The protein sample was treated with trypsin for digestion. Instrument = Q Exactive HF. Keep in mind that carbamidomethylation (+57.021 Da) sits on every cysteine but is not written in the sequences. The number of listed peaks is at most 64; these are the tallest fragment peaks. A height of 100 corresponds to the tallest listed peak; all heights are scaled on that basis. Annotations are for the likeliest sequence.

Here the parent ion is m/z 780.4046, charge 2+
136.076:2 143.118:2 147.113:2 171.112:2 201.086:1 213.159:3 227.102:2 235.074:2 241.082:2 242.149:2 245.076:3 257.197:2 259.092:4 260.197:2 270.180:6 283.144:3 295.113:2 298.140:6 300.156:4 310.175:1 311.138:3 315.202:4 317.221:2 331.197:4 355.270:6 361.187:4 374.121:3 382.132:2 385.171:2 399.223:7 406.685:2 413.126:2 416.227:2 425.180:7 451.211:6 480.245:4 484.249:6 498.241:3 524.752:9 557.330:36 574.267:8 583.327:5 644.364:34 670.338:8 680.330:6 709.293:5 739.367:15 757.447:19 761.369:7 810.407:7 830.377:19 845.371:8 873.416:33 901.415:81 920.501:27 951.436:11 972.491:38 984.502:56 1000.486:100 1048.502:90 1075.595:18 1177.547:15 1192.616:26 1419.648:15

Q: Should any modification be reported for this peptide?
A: Yes. Modification(s): oxidation on M11.

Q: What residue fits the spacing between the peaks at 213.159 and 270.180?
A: Measured gap 57.021 versus residue mass 57.021: a match to glycine (G).

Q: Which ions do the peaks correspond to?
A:
147.11	y1
317.22	y3
680.33	y6
951.44	y9
1048.50	y10
524.75	y10 2+
1177.55	y11
213.16	b2
270.18	b3
984.50	y10-CH4SO

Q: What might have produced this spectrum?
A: VLGIEPGVDSM[Oxidation]EIGK 98%
Looks chimeric with: RPTEVSCAVM[Oxidation]SGQYLSPAELK/3 at m/z 780.38, with y2 260.20, b4 484.25, y5 557.33, y6 644.36, y7 757.45, b7 830.38, b8 901.42, b9 1000.49, y11 1192.62